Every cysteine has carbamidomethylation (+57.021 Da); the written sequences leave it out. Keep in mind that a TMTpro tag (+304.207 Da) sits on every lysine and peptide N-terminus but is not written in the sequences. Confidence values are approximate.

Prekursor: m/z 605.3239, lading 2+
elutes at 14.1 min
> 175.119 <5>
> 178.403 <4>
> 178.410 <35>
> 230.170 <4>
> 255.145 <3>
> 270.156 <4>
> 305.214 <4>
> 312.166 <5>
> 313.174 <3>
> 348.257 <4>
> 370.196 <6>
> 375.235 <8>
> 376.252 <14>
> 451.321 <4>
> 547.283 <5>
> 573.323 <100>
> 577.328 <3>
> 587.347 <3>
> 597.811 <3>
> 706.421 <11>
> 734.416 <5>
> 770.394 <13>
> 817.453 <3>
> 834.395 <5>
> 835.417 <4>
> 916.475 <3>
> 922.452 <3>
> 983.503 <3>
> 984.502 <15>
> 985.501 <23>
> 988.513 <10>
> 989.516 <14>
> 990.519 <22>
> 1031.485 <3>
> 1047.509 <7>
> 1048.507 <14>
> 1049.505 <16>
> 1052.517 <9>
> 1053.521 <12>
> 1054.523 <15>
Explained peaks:
y1	175.119
y2-NH3	255.145
tag ion	305.214
y3-NH3	312.166
a1	348.257
b1	376.252
precursor-CH4SO^2	573.323
b4	587.347
a5	706.421
b5	734.416
y8-CH4SO	770.394
b6-CH4SO	817.453
y8	834.395
Top hit: APGGFM[+15.9949]GPR [0.90]
Formula: C47[13C]7H85N13[15N]2O14S; Calculated mass: 1208.6297 Da; Explained intensity: 41%; Backbone bonds with an ion: 4 of 8; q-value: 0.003; Neutral mass: 1208.633 Da

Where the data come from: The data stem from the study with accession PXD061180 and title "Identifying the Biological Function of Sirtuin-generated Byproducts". Sample from Homo sapiens. Conditions of this sample: strain: HCT116; material: cell lysate; extract: soluble fraction after 48-58 °C heat gradient; multiplexed treatments: water control, O-acetyl-ADP-ribose, ADP-ribose, nicotinamide, NAD, AMP (1 mM each). The proteins had been digested by trypsin. Spectra were acquired by HCD fragmentation; the instrument was Orbitrap Fusion Lumos.